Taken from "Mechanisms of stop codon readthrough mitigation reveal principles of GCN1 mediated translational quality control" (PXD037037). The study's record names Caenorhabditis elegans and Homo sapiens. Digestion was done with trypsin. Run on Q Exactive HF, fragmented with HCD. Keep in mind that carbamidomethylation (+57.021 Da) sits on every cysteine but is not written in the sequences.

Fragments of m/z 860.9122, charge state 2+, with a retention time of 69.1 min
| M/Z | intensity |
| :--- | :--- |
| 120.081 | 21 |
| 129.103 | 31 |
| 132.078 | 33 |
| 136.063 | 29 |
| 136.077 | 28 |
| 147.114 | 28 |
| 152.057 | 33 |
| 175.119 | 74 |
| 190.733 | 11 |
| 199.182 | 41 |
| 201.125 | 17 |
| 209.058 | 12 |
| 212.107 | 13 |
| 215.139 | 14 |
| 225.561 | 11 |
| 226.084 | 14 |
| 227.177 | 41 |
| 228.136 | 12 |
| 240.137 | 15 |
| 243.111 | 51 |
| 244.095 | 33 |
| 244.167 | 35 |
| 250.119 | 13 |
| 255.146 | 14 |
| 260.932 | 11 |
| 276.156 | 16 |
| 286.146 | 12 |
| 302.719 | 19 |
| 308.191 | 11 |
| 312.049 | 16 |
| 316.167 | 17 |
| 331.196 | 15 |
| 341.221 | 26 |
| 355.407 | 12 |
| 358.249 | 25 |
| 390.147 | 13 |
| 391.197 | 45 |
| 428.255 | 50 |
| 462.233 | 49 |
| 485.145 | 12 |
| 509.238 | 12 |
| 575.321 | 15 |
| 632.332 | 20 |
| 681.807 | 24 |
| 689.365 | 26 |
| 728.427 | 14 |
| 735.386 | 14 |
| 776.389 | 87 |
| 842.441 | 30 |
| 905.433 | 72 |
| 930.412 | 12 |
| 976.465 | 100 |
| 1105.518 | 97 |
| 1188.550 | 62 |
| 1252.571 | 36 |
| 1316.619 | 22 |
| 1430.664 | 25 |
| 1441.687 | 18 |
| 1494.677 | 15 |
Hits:
#1 LLNQM[Oxidation]EAESNLASER 99%
Molecular formula: C69H117N21O28S; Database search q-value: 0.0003; Taxon: Caenorhabditis elegans
Fragment assignments: 976.47 y9; 1105.52 y10; 776.39 y7; 175.12 y1; 905.43 y8; 1188.55 y11-CH4SO; 243.11 internal-NQ; 462.23 y4; 391.20 y3; 227.18 b2; 199.18 a2; 1252.57 y11; 341.22 b3; 689.37 y6; 1430.66 y13-CH4SO; 681.81 y12-H2O++; 1316.62 y12-CH4SO; 575.32 y5; 1494.68 y13; 390.15 internal-NQM[Oxidation]; 228.14 internal-LN